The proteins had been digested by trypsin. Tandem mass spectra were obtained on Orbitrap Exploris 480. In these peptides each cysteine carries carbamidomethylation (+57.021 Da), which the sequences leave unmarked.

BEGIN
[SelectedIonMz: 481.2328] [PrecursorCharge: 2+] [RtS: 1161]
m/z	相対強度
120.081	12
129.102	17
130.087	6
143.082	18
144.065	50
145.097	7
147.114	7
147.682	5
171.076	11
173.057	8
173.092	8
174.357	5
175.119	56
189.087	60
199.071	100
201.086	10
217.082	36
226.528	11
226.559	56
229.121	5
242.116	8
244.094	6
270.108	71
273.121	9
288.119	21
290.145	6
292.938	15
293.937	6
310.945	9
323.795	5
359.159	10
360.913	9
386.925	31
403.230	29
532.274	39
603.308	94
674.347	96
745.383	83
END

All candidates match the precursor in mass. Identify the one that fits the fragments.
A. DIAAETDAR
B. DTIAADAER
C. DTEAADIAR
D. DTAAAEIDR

Select D (DTAAAEIDR). b and y ions with a match: 2 for A, 3 for B, 3 for C and 10 for D.

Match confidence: confident, 99%
Ions assigned: 143.082 is internal AA, 145.097 is internal TA-CO, 173.092 is internal TA, 175.119 is y1, 189.087 is a2, 199.071 is b2-H2O, 201.086 is internal AE, 217.082 is b2, 270.108 is b3-H2O, 273.121 is y2-NH3, 288.119 is b3, 290.145 is y2, 359.159 is b4, 403.230 is y3, 532.274 is y4, 603.308 is y5, 674.347 is y6, 745.383 is y7